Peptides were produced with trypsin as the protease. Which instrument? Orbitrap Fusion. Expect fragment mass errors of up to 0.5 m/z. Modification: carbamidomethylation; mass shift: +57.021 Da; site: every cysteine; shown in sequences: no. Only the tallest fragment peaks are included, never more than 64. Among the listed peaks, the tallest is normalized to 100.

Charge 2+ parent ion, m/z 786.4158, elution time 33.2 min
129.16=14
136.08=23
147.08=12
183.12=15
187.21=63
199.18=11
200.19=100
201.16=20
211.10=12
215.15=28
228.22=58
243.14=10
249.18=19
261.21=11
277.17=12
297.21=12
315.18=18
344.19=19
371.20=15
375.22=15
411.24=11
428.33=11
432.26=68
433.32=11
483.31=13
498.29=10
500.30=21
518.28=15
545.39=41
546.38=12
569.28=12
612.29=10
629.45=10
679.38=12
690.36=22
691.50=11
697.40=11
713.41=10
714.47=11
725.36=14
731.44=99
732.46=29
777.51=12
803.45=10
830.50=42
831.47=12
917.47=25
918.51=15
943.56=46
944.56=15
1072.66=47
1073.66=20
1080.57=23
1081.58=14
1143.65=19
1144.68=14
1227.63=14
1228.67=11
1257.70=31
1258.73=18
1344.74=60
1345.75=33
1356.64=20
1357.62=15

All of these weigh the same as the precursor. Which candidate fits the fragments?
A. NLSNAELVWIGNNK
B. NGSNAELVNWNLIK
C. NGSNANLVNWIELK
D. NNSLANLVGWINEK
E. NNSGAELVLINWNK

Candidate A: NLSNAELVWIGNNK. Matched ions (b and y): 16 for A, 2 for B, 1 for C, 4 for D and 3 for E.

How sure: almost certain
Identified fragments:
200.19,a2
731.44,y6
432.26,y4
1344.74,y12
228.22,b2
1072.66,y9
943.56,y8
830.50,y7
545.39,y5
1345.75,y12 13C
1257.70,y11
732.46,y6 13C
500.30,b5
1073.66,y9 13C
1143.65,y10
315.18,b3
1258.73,y11 13C
375.22,y3
944.56,y8 13C
725.36,b7-NH3
1144.68,y10 13C
129.16,y1-H2O
483.31,b5-NH3
831.47,y7 13C
297.21,b3-H2O
546.38,y5 13C
777.51,precursor-H2O 2+
211.10,b2-NH3
147.08,y1
261.21,y2
433.32,y4 13C
411.24,b4-H2O
714.47,y6-NH3 or a7
629.45,b6 or y11 2+
612.29,b6-NH3
713.41,y6-H2O
243.14,y2-H2O